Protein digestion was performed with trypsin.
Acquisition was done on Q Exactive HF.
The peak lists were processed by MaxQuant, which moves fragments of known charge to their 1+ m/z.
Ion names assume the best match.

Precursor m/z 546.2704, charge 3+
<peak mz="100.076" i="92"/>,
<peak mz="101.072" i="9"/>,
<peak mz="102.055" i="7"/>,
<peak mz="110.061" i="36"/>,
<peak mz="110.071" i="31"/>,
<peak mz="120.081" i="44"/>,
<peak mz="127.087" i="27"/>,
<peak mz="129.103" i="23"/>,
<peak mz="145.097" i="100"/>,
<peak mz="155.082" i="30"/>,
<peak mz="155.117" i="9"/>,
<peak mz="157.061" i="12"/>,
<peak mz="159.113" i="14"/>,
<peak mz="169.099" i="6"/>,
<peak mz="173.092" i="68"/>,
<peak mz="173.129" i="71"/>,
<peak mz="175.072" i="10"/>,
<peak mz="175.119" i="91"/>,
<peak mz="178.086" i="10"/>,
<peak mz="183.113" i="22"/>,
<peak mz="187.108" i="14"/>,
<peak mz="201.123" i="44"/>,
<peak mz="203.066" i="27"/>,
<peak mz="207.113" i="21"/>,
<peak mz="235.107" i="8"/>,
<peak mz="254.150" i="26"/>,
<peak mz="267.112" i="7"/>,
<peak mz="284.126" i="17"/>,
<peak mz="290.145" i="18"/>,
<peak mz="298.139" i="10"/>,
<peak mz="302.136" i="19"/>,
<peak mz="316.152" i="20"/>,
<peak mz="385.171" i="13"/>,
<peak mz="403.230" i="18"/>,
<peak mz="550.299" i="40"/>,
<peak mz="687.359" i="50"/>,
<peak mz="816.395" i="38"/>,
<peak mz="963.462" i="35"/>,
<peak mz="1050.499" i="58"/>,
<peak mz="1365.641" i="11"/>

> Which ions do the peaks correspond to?
102.055 imm E
110.071 imm H
120.081 imm F
145.097 a2
155.082 b2-H2O
159.113 int(VS-CO)
169.099 int(VS-H2O)
173.092 b2
173.129 int(TV-CO)
175.072 int(SD-CO)
175.119 y1
183.113 int(TV-H2O)
187.108 int(VS)
201.123 int(TV)
203.066 int(SD)
207.113 int(SF-CO)
235.107 int(SF)
254.150 b3-H2O
284.126 int(VSD-H2O)
290.145 y2
298.139 int(SDL-H2O)
302.136 int(VSD)
316.152 int(SDL)
403.230 y3
550.299 y4
687.359 y5
816.395 y6
963.462 y7
1050.499 y8
1365.641 y11

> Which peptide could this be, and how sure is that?
1. ATVSDLSFEHFIDR | 0.99